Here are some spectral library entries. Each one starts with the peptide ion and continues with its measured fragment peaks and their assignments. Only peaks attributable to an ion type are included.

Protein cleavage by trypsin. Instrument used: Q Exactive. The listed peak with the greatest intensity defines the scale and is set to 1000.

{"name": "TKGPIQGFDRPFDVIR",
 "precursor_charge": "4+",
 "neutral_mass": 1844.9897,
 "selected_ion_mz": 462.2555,
 "mass_to_charge": [127.086, 155.082, 175.119, 288.204, 387.272, 396.262, 469.314, 476.228, 497.311, 502.300, 649.369, 666.349, 746.422, 902.521, 1017.547, 1164.617, 1221.638, 1331.686, 1332.675, 1349.695],
 "y": [37, 64, 158, 38, 240, 36, 179, 47, 40, 37, 38, 38, 325, 273, 153, 124, 1000, 104, 457, 172],
 "ann": ["int(GP-CO)", "int(GP)", "y1", "y2", "y3", "int(KGPI)", "a5", "int(GFDR)", "b5", "y4", "y5", "y11-H2O^2", "y6", "y7", "y8", "y9", "y10", "y11-H2O", "y11-NH3", "y11"]}
How sure: confident, 99%

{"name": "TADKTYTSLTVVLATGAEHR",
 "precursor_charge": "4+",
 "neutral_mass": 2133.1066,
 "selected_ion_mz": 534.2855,
 "mass_to_charge": [171.149, 173.093, 173.129, 175.119, 185.165, 199.144, 201.124, 213.160, 244.130, 300.192, 312.178, 326.664, 335.667, 441.222, 512.259, 569.280, 582.303, 670.327, 680.326, 723.353, 741.364, 837.427, 850.394, 854.450, 868.407, 953.519, 963.478, 1064.529],
 "y": [58, 85, 247, 136, 146, 63, 211, 127, 45, 88, 230, 44, 77, 59, 84, 444, 49, 599, 55, 107, 1000, 46, 106, 604, 78, 347, 48, 120],
 "ann": ["int(VV-CO)", "b2", "int(SL-CO)", "y1", "int(VL-CO)", "int(VV)", "int(SL)", "int(VL)", "int(DK)", "int(TVV)", "y2", "y6-H2O^2", "y6^2", "y3", "y4", "y5", "b11-H2O^2", "y6", "b6", "y7-H2O", "y7", "y8-NH3", "b8-H2O", "y8", "b8", "y9", "b9-H2O", "b10-H2O"]}
How sure: confident, 99%

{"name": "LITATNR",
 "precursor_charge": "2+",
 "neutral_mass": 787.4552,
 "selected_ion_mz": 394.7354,
 "mass_to_charge": [112.087, 145.097, 158.092, 173.092, 175.118, 199.180, 227.175, 272.135, 289.160, 373.180, 390.207, 461.242, 545.267, 562.294, 675.374],
 "y": [19, 35, 36, 30, 172, 508, 25, 54, 20, 27, 33, 82, 31, 1000, 40],
 "ann": ["immonium R-NH3", "int(TA-CO)", "y1-NH3", "int(TA)", "y1", "a2", "b2", "y2-NH3", "y2", "y3-NH3", "y3", "y4", "y5-NH3", "y5", "y6"]}
How sure: confident, 99%

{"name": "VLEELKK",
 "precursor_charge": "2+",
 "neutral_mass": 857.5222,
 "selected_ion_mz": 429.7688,
 "mass_to_charge": [101.107, 102.056, 129.102, 130.087, 147.113, 185.165, 213.160, 215.139, 231.098, 241.081, 242.186, 243.134, 257.197, 259.093, 275.208, 372.175, 388.293, 499.321, 517.336, 628.367, 646.380, 759.457],
 "y": [33, 168, 1000, 214, 239, 708, 163, 147, 60, 29, 188, 191, 57, 206, 263, 216, 107, 56, 118, 151, 494, 441],
 "ann": ["immonium K", "immonium E", "y1-H2O", "y1-NH3", "y1", "a2", "b2", "int(LE-CO)", "int(EE-CO)", "int(EE-H2O)", "int(LK)", "int(LE)", "y2-H2O", "int(EE)", "y2", "int(LEE)", "y3", "y4-H2O", "y4", "y5-H2O", "y5", "y6"]}
How sure: confident, 99%

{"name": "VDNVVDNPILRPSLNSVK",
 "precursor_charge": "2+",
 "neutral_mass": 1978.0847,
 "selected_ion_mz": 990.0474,
 "mass_to_charge": [129.102, 130.086, 147.113, 173.128, 186.123, 201.123, 214.118, 215.102, 230.077, 246.180, 301.149, 329.145, 333.211, 400.218, 428.213, 669.399, 744.425, 900.530, 1206.723, 1223.746, 1337.792, 1435.776, 1452.812, 1551.880, 1764.979],
 "y": [160, 143, 199, 406, 161, 252, 106, 194, 155, 64, 101, 1000, 77, 295, 364, 120, 159, 144, 74, 634, 333, 66, 577, 428, 103],
 "ann": ["y1-H2O", "y1-NH3", "y1", "int(SL-CO)", "int(NV-CO)", "int(SL)", "int(NV)", "b2", "int(DN)", "y2", "a3", "b3", "y3", "a4", "b4", "y12^2", "y7", "y8", "y11-NH3", "y11", "y12", "y13-NH3", "y13", "y14", "y16"]}
How sure: confident, 99%

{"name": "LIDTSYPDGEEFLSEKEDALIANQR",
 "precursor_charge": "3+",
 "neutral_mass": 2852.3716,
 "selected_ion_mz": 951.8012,
 "mass_to_charge": [199.181, 217.082, 227.176, 342.203, 399.152, 488.258, 528.194, 601.343, 675.264, 714.429, 785.465, 900.490, 1029.535, 1072.023, 1157.629, 1206.081, 1286.677, 1373.704, 1486.786, 1633.861, 1762.894, 1948.951, 2143.019, 2161.045, 2324.113, 2512.186, 2627.223],
 "y": [214, 46, 56, 53, 71, 152, 62, 98, 74, 52, 208, 115, 173, 40, 204, 50, 121, 468, 234, 170, 75, 267, 96, 1000, 217, 64, 121],
 "ann": ["a2", "int(DT)", "b2", "b3", "int(PDGE)", "y4", "int(PDGEE)", "y5", "int(PDGEEF)", "y6", "y7", "y8", "y9", "y19-H2O^2", "y10", "y21^2", "y11", "y12", "y13", "y14", "y15", "y17", "y19-H2O", "y19", "y20", "y22", "y23"]}
How sure: confident, 99%